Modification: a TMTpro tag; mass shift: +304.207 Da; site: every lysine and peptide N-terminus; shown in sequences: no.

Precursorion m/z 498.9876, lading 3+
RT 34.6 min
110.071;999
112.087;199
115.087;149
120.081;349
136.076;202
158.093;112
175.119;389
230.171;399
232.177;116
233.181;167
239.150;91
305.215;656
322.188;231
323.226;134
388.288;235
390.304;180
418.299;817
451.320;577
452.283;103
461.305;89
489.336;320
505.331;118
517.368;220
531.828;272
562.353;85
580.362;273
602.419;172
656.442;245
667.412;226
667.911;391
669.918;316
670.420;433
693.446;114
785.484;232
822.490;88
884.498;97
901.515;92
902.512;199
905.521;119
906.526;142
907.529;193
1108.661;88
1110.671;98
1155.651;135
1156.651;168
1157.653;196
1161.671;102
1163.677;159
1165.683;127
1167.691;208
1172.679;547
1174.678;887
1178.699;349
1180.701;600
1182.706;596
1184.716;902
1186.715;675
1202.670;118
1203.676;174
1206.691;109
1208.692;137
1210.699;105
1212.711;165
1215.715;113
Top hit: LVRELEK
Est. probability: 99%
Could also be: none
Modifications: only the fixed ones | Chemical formula: C55[13C]14H121N13[15N]4O18 | Mass error: -1.1 ppm | Cleavages seen: 6 of 6 | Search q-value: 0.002 | Species: Homo sapiens | Observed mass: 1493.941 Da | Residues the ladder does not order: none
Fragment assignments: 112.09 is R-NH3 immonium; 305.22 is tag ion; 390.30 is a_1; 418.30 is b_1; 451.32 is y_1; 517.37 is b_2; 562.35 is y_2-H2O; 580.36 is y_2; 656.44 is b_3-NH3; 693.45 is y_3; 785.48 is b_4-NH3; 822.49 is y_4

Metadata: The sample material stems from Homo sapiens. Protease used: trypsin. Note that the data were acquired on Orbitrap Exploris 480 with HCD fragmentation.